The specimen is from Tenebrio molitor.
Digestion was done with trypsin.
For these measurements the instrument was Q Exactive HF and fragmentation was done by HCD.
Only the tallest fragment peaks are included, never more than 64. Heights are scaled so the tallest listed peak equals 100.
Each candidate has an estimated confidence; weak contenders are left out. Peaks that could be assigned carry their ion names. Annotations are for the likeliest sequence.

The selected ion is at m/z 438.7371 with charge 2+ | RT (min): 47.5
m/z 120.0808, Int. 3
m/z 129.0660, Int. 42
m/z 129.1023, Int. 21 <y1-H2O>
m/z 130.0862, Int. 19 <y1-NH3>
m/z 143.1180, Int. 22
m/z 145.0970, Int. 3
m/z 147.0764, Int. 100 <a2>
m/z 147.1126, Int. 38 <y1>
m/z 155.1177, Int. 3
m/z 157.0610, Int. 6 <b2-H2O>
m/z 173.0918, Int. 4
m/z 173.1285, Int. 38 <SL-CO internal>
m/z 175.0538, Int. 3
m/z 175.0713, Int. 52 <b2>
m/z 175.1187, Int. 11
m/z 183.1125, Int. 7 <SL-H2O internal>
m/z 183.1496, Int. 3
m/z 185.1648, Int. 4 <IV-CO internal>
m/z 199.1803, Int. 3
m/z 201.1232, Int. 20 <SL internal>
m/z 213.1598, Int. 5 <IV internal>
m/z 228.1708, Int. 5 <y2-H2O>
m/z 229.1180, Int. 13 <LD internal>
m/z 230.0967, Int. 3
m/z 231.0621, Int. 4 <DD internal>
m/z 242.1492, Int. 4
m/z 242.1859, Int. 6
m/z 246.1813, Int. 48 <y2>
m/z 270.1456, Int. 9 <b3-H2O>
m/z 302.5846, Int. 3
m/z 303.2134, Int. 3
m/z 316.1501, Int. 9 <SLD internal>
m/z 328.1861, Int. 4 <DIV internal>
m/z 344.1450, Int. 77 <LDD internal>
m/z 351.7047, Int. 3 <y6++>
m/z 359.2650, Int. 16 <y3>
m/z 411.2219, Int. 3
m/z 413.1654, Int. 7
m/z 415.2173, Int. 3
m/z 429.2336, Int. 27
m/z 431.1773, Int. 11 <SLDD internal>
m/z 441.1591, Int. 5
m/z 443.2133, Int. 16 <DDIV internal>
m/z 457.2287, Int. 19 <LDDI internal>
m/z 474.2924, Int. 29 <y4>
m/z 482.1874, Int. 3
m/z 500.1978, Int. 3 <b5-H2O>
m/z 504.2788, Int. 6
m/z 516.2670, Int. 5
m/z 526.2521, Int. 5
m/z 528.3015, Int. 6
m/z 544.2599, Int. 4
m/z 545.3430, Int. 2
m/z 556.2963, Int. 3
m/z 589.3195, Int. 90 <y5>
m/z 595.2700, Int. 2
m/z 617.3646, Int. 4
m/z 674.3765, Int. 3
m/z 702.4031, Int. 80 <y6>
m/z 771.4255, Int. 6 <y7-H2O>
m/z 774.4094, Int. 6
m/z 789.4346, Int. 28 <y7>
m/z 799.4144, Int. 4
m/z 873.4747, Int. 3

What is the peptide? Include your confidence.
SSLDDIVK
How sure: 0.99

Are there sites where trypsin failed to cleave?
Count: 0.

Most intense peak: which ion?
The ion observed at m/z 147.0764 is a2. It represents the first 2 residues (SS), charge 1+, minus CO.

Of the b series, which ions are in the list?
b2.

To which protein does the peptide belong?
CXXC-type zinc finger protein 1 (GEV33_012019, A0A8J6H2V5), residues 610 to 617.